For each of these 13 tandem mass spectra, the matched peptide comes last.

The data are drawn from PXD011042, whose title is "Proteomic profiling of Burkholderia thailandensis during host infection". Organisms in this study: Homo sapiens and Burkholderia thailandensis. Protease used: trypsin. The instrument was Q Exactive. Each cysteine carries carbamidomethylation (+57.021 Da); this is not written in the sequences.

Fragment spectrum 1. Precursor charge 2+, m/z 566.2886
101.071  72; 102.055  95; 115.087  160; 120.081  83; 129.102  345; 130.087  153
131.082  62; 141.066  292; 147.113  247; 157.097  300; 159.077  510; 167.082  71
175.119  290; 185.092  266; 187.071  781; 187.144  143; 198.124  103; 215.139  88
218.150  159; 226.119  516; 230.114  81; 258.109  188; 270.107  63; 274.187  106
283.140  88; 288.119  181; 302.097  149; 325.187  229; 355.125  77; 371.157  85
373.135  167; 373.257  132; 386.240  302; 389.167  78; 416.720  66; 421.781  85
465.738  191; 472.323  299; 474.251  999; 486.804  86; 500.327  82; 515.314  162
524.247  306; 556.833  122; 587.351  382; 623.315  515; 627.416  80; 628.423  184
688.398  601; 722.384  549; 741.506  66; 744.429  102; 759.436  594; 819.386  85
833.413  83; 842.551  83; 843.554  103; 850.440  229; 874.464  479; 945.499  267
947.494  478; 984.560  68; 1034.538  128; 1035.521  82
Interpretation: ADADATDVVVR, 0.99
Formula: C46H78N14O19
Mass error: +5.2 ppm
Matched intensity: 38%
Taxon: Burkholderia thailandensis
Fragment annotation:
187.071 b2
688.398 y6
759.436 y7
159.077 a2
874.464 y8
587.351 y5
472.323 y4
175.119 y1
945.499 y9
258.109 b3
288.119 internal DAT
373.135 b4
302.097 internal DAD
373.257 y3
274.187 y2
230.114 a3
355.125 b4-H2O
270.107 internal DAT-H2O

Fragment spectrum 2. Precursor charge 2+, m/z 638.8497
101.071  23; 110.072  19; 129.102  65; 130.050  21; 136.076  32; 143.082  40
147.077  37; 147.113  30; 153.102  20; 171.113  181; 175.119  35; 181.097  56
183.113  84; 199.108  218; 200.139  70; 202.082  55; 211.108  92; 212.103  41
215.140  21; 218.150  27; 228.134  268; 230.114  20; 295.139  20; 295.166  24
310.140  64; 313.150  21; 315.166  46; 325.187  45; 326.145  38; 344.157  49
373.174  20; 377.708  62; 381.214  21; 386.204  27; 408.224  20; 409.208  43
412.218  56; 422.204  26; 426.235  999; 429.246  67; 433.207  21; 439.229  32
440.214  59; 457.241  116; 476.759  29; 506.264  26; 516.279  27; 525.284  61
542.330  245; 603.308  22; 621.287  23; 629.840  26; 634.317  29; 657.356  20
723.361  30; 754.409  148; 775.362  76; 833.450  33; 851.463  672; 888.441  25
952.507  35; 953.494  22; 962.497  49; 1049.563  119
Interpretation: LNPTPPDPVQAK, 0.99
Formula: C57H93N15O18
Mass error: +2.0 ppm
Matched intensity: 77%
Taxon: Burkholderia thailandensis
Fragment annotation:
426.235 b4
851.463 y8
228.134 b2
542.330 y5
199.108 internal PT
171.113 internal PT-CO
754.409 y7
1049.563 y10
211.108 b2-NH3
200.139 a2
129.102 y1-H2O
310.140 internal PPD
377.708 y7^2
525.284 y10^2
440.214 internal DPVQ
181.097 internal PT-H2O
325.187 b3
409.208 b4-NH3
212.103 internal NP
952.507 y9
833.450 y8-H2O
147.113 y1
634.317 internal PPDPVQ
476.759 y9^2
516.279 y10-H2O^2
218.150 y2
629.840 p-H2O^2
506.264 b5-NH3
101.071 Imm-Q
603.308 b6-NH3
313.150 internal NPT
295.139 internal NPT-H2O
408.224 b4-H2O
657.356 y6

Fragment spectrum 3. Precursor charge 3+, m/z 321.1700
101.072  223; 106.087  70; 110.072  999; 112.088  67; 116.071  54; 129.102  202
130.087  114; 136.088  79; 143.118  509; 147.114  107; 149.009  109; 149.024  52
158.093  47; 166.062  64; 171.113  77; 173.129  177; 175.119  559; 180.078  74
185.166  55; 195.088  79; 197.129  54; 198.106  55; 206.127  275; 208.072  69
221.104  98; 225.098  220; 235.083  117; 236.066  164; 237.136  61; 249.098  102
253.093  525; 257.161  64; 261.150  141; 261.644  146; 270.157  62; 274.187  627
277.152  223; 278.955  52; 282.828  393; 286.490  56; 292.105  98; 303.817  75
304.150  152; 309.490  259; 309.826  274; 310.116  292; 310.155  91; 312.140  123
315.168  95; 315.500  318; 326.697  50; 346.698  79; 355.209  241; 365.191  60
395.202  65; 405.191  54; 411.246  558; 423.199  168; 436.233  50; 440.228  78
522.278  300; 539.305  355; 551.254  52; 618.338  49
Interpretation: DHGIQHVR, 0.99
Formula: C40H64N16O12
Mass error: -0.8 ppm
Matched intensity: 68%
Taxon: Burkholderia thailandensis
Fragment annotation:
110.072 Imm-H
274.187 y2
175.119 y1
411.246 y3
253.093 b2
143.118 internal GI-CO
282.828 y7^3
539.305 y4
522.278 y4-NH3
310.116 b3
206.127 y3^2
355.209 y6^2
101.072 Imm-Q
225.098 a2
423.199 b4
261.644 y4-NH3^2
235.083 b2-H2O
292.105 b3-H2O
315.168 p-H2O^3
195.088 internal HG
346.698 y6-NH3^2
171.113 internal GI
112.088 Imm-R-NH3
395.202 a4
257.161 y2-NH3
270.157 y4^2
237.136 internal HV
365.191 internal QHV
405.191 b4-H2O
551.254 b5
326.697 y5^2
436.233 internal HGIQ
158.093 y1-NH3

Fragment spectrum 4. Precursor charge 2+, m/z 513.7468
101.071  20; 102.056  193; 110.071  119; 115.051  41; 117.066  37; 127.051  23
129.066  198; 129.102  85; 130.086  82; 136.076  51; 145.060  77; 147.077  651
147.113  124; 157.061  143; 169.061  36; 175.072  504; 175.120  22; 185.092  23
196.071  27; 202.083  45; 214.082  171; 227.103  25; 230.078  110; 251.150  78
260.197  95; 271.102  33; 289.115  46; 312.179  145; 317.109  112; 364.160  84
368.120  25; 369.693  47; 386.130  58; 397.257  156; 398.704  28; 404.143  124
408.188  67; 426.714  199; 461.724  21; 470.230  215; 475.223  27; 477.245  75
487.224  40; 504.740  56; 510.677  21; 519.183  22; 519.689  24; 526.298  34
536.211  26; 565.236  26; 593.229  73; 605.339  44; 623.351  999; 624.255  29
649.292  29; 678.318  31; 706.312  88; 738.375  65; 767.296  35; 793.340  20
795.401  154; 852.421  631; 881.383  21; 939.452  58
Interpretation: SSGGDPEHLK, 0.99
Formula: C42H67N13O17
Mass error: +1.2 ppm
Matched intensity: 86%
Taxon: Burkholderia thailandensis
Fragment annotation:
623.351 y5
147.077 a2
852.421 y8
175.072 b2
470.230 y9^2
426.714 y8^2
102.056 Imm-E
214.082 b3-H2O
397.257 y3
795.401 y7
312.179 y5^2
157.061 b2-H2O
147.113 y1
404.143 b5
110.071 Imm-H
317.109 internal SGGD
230.078 internal GGD
260.197 y2
129.102 y1-H2O
364.160 internal PEH
130.086 y1-NH3
251.150 internal HL
145.060 internal SG
477.245 internal PEHL
738.375 y6
386.130 b5-H2O
939.452 y9
504.740 p-H2O^2
369.693 y6^2
289.115 b4
202.083 internal SGG
605.339 y5-H2O
115.051 internal GG
117.066 internal SG-CO
767.296 b8
526.298 y4
271.102 b4-H2O
227.103 internal PE
127.051 internal SG-H2O

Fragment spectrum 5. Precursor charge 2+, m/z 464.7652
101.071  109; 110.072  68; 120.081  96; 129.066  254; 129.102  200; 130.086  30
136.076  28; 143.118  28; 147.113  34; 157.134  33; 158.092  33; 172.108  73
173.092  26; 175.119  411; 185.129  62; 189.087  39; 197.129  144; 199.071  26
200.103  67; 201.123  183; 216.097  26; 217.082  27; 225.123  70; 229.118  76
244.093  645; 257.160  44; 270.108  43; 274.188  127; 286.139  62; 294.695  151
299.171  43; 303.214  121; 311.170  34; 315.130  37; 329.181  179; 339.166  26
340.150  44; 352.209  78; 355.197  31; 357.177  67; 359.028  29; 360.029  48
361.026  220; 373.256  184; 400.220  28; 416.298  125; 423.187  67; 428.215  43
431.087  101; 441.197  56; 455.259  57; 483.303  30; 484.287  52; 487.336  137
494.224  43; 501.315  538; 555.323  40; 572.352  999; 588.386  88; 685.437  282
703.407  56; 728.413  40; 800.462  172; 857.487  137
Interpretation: AGDLAQVVR, 0.99
Formula: C39H69N13O13
Mass error: +2.2 ppm
Matched intensity: 67%
Taxon: Burkholderia thailandensis
Fragment annotation:
572.352 y5
244.093 b3
501.315 y4
175.119 y1
685.437 y6
129.066 b2
373.256 y3
201.123 internal DL-CO
329.181 a4
800.462 y7
857.487 y8
274.188 y2
101.071 a2
229.118 internal DL
172.108 internal AQ-CO
357.177 b4
200.103 internal AQ
185.129 internal LA
286.139 internal GDL
484.287 y4-NH3
257.160 y2-NH3
299.171 internal AQV
428.215 b5
555.323 y5-NH3
157.134 internal LA-CO
158.092 y1-NH3
483.303 y4-H2O
400.220 a5
216.097 a3
339.166 b4-H2O

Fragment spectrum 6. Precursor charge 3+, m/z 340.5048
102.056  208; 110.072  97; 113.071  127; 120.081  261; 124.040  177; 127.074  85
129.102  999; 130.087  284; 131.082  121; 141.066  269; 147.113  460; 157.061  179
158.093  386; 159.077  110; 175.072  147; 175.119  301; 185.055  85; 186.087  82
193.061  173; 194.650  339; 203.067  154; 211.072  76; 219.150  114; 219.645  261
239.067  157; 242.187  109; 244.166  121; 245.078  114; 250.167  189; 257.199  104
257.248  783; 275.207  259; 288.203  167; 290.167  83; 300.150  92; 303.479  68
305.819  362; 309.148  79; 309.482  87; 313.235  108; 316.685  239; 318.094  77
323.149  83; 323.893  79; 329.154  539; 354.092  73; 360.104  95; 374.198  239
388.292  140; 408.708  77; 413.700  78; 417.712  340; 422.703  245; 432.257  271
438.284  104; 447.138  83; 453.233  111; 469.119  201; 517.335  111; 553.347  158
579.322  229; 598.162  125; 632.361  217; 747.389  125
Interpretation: NASDDEIKK, 0.99
Formula: C41H70N12O18
Mass error: -0.5 ppm
Matched intensity: 42%
Taxon: Burkholderia thailandensis
Fragment annotation:
129.102 y1-H2O
147.113 y1
158.093 a2
417.712 y7^2
194.650 y3^2
130.087 y1-NH3
275.207 y2
316.685 y5^2
374.198 y6^2
632.361 y5
102.056 Imm-E
250.167 y4-H2O^2
388.292 y3
747.389 y6
453.233 y8^2
517.335 y4
257.199 y2-H2O
360.104 internal DDE
447.138 internal SDDE
186.087 b2
318.094 internal SDD
408.708 y7-H2O^2

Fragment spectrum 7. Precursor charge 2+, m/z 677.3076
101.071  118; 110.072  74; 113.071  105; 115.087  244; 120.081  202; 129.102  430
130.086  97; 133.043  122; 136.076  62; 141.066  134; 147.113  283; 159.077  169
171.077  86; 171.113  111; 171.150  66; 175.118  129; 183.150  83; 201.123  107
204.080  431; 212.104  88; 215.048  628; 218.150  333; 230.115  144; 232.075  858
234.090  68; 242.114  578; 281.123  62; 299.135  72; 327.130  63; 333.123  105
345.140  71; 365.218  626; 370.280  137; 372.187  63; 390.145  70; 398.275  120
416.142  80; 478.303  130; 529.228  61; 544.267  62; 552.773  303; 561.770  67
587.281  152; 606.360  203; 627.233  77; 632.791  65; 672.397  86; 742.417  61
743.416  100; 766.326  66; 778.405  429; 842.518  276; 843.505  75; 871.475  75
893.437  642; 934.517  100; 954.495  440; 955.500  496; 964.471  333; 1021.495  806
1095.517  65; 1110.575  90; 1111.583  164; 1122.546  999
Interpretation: ACTGADGDQIFAK, 0.99
Formula: C56H88N16O21S
Mass error: -1.8 ppm
Matched intensity: 62%
Taxon: Burkholderia thailandensis
Fragment annotation:
1122.546 y11
232.075 b2
1021.495 y10
893.437 y8
365.218 y3
204.080 a2
129.102 y1-H2O
778.405 y7
218.150 y2
964.471 y9
552.773 y11-H2O^2
147.113 y1
606.360 y5
120.081 Imm-F
159.077 internal TG
230.115 internal TGA
141.066 internal TG-H2O
478.303 y4
133.043 Imm-C(cam)
101.071 Imm-Q
201.123 y2-NH3
333.123 b3
130.086 y1-NH3
212.104 internal TGA-H2O
416.142 internal DGDQ
345.140 internal TGAD
390.145 b4
561.770 y11^2
632.791 y12-H2O^2

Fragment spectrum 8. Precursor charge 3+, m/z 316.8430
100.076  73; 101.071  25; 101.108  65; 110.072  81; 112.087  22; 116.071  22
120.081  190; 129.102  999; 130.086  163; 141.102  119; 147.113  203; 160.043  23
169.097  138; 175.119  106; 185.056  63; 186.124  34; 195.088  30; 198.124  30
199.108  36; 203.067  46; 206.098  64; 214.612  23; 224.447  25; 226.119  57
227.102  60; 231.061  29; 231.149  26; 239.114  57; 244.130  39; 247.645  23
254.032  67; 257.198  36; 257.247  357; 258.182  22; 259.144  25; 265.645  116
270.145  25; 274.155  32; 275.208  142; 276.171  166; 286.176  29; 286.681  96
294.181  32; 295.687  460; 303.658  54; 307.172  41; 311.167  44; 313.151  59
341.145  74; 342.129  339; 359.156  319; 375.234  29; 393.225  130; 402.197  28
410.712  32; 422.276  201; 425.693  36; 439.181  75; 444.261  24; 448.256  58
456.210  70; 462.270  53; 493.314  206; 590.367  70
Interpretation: KDDPAFKK, 0.99
Formula: C43H69N11O13
Mass error: -0.5 ppm
Matched intensity: 69%
Taxon: Burkholderia thailandensis
Fragment annotation:
129.102 y1-H2O
295.687 y5^2
342.129 b3-NH3
359.156 b3
493.314 y4
147.113 y1
422.276 y3
120.081 Imm-F
276.171 internal FK
130.086 y1-NH3
275.208 y2
169.097 internal PA
141.102 internal PA-CO
439.181 b4-NH3
341.145 b3-H2O
590.367 y5
456.210 b4
101.108 a1
227.102 b2-NH3
226.119 b2-H2O
203.067 internal DD-CO
311.167 p-NH3^3
244.130 b2
257.198 y2-H2O
410.712 y7^2
231.061 internal DD
402.197 y7-NH3^2
444.261 internal PAFK
258.182 y2-NH3

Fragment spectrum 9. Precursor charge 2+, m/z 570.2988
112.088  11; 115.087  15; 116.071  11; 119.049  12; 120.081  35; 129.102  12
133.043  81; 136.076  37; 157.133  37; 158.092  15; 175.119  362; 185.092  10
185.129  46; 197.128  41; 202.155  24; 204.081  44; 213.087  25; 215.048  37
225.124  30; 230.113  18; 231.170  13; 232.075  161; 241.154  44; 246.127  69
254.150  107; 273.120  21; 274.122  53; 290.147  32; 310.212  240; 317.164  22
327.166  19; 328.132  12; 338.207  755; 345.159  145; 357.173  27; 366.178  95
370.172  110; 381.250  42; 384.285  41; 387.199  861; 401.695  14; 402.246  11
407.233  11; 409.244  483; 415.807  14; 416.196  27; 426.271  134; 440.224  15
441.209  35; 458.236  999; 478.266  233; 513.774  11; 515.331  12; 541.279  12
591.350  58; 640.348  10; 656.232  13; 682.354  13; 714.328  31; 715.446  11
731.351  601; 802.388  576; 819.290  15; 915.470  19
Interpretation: [Gln->pyro-Glu]-QLIACLAPDR, 0.99
Formula: C49H82N14O15S
Mass error: +2.3 ppm
Matched intensity: 86%
Taxon: Burkholderia thailandensis
Fragment annotation:
458.236 y4
387.199 y3
338.207 b3
731.351 y6
802.388 y7
409.244 b4
175.119 y1
310.212 a3
232.075 internal AC
345.159 internal IAC
370.172 y3-NH3
366.178 y6^2
133.043 Imm-C(cam)
246.127 internal CL-CO
274.122 internal CL
185.129 internal IA
204.081 internal AC-CO
381.250 a4
197.128 a2
157.133 internal IA-CO
441.209 y4-NH3
290.147 y2
714.328 y6-NH3
225.124 b2
357.173 y6-H2O^2
416.196 internal ACLA
213.087 internal PD
273.120 y2-NH3
915.470 y8
440.224 y4-H2O
158.092 y1-NH3
401.695 y7^2
682.354 b6
112.088 Imm-R-NH3
185.092 internal PD-CO

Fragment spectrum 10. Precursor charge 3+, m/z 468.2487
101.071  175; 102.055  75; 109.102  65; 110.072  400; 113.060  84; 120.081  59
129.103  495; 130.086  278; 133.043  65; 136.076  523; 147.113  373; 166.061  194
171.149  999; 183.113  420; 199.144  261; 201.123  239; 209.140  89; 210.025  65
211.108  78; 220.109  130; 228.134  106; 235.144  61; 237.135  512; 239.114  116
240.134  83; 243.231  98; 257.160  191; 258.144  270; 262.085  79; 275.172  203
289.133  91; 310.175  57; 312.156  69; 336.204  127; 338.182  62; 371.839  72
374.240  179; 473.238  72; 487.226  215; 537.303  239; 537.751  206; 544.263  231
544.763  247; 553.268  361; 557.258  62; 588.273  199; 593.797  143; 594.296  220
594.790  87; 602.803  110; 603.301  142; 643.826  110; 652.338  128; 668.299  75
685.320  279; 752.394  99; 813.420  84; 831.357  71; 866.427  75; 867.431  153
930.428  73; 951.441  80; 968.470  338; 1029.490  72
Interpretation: VVVHTDSQYVQK, 0.99
Formula: C62H99N17O20
Mass error: -0.7 ppm
Matched intensity: 65%
Taxon: Burkholderia thailandensis
Fragment annotation:
171.149 a2
136.076 Imm-Y
237.135 internal VH
129.103 y1-H2O
110.072 Imm-H
147.113 y1
553.268 y9^2
968.470 y8
130.086 y1-NH3
258.144 y2-NH3
199.144 b2
544.763 y9-H2O^2 isotope
537.303 y4
544.263 y9-H2O^2
275.172 y2
257.160 y2-H2O
374.240 y3
101.071 Imm-Q
593.797 y10-H2O^2
603.301 y10^2 isotope
652.338 y11^2
336.204 internal VVH
239.114 internal HT
602.803 y10^2
643.826 y11-NH3^2
228.134 internal VQ
752.394 y6
209.140 internal VH-CO
951.441 y8-NH3
338.182 internal VHT

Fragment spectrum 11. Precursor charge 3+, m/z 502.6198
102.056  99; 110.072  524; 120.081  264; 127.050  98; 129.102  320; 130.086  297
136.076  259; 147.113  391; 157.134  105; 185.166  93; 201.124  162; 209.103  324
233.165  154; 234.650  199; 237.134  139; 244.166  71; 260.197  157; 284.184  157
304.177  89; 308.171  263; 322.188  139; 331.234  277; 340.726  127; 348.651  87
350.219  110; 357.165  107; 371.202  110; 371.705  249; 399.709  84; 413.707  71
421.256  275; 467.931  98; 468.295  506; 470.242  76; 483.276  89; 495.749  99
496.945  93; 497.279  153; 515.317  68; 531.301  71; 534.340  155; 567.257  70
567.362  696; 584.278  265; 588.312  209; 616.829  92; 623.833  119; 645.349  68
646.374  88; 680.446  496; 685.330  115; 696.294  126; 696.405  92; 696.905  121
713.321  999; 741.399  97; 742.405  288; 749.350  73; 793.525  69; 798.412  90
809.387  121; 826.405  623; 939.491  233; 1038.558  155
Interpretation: NTRPDELLVHAIK, 0.99
Formula: C66H112N20O20
Mass error: +0.9 ppm
Matched intensity: 74%
Taxon: Burkholderia thailandensis
Fragment annotation:
713.321 b6
567.362 y5
826.405 b7
110.072 Imm-H
468.295 y4
680.446 y6
147.113 y1
209.103 internal HA
129.102 y1-H2O
130.086 y1-NH3
331.234 y3
421.256 internal LVHA
584.278 b5
308.171 internal VHA
939.491 b8
588.312 b10^2
234.650 y4^2
260.197 y2
284.184 y5^2
1038.558 b9
497.279 p-NH3^3 isotope
237.134 internal VH
322.188 internal HAI
340.726 y6^2
696.294 b6-NH3
696.905 y12^2 isotope
623.833 b11^2
685.330 a6
350.219 internal LVH
357.165 b6^2
102.056 Imm-E
496.945 p-NH3^3
696.405 y12^2
798.412 a7
348.651 b6-NH3^2
413.707 b7^2
567.257 b5-NH3
793.525 y7

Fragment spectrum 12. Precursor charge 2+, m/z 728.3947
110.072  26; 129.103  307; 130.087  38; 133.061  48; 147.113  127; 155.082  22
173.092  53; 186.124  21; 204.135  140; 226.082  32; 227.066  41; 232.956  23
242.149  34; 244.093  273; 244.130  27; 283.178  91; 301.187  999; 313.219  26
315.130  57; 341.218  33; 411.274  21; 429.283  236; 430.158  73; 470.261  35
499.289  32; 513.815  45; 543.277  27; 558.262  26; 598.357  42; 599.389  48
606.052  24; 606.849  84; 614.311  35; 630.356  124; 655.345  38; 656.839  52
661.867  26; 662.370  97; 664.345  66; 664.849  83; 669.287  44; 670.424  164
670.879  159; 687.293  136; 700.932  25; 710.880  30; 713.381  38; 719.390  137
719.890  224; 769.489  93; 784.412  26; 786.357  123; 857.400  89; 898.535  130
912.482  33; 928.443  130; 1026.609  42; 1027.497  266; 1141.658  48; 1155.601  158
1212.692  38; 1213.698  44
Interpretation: DQADKEVAAVKPGK, 0.99
Formula: C62H106N18O22
Mass error: +1.3 ppm
Matched intensity: 84%
Taxon: Burkholderia thailandensis
Fragment annotation:
301.187 y3
129.103 y1-H2O
244.093 b2
1027.497 b10
429.283 y4
719.890 p-NH3^2
670.424 y7
670.879 y13^2
1155.601 b11
204.135 y2
719.390 p-H2O^2
687.293 b6
898.535 y9
928.443 b9
147.113 y1
786.357 b7
662.370 y13-NH3^2
769.489 y8
283.178 y3-H2O
857.400 b8
606.849 y12^2
430.158 b4
315.130 b3
599.389 y6
1141.658 y11
513.815 y10^2
1213.698 y12 isotope
669.287 b6-H2O
227.066 b2-NH3
655.345 b13^2
1212.692 y12
130.087 y1-NH3
242.149 internal VAA
341.218 internal VAAV
226.082 b2-H2O
244.130 internal DK
661.867 y13-H2O^2
155.082 internal PG
186.124 y2-H2O
411.274 y4-H2O

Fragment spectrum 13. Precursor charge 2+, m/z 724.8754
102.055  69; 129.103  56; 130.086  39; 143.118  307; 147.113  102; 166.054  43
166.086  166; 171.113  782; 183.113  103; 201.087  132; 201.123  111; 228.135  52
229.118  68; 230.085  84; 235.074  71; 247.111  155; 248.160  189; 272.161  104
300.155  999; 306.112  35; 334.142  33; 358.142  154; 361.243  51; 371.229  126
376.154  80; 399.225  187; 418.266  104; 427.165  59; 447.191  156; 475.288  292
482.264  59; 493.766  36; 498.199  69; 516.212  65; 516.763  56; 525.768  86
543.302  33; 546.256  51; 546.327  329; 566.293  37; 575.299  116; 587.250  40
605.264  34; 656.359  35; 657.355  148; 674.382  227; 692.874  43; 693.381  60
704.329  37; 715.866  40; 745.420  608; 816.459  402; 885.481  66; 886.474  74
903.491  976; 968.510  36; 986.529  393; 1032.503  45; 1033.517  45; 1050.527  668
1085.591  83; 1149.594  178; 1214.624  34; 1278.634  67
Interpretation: VAEVM[Oxidation]SAAQAGGLTK, 0.99
Formula: C60H105N17O22S
Mass error: +1.5 ppm
Matched intensity: 92%
Taxon: Burkholderia thailandensis
Fragment annotation:
300.155 b3
903.491 y10
171.113 b2
1050.527 y11
745.420 y8
816.459 y9
986.529 y11-CH4SO
546.327 y6
143.118 a2
475.288 y5
674.382 y7
248.160 y2
399.225 b4
1149.594 y12
447.191 internal AEVM[Oxidation]
247.111 internal VM[Oxidation]
358.142 internal EVM[Oxidation]-H2O
657.355 y7-NH3
201.087 internal AE
371.229 a4
575.299 y12^2
201.123 internal EV-CO
418.266 y4
272.161 a3
147.113 y1
525.768 y11^2
1085.591 y12-CH4SO
376.154 internal EVM[Oxidation]
886.474 y10-NH3
235.074 internal M[Oxidation]S
102.055 Imm-E
229.118 internal EV
1278.634 y13
885.481 y10-H2O
693.381 p-CH4SO^2 isotope
482.264 b5-CH4SO
516.763 y11-H2O^2
129.103 y1-H2O
228.135 internal GGL
546.256 b5
361.243 y3
692.874 p-CH4SO^2
715.866 p-H2O^2
130.086 y1-NH3
566.293 y12-H2O^2
704.329 b7
493.766 y11-CH4SO^2
306.112 internal M[Oxidation]SA
334.142 internal VM[Oxidation]S
543.302 y12-CH4SO^2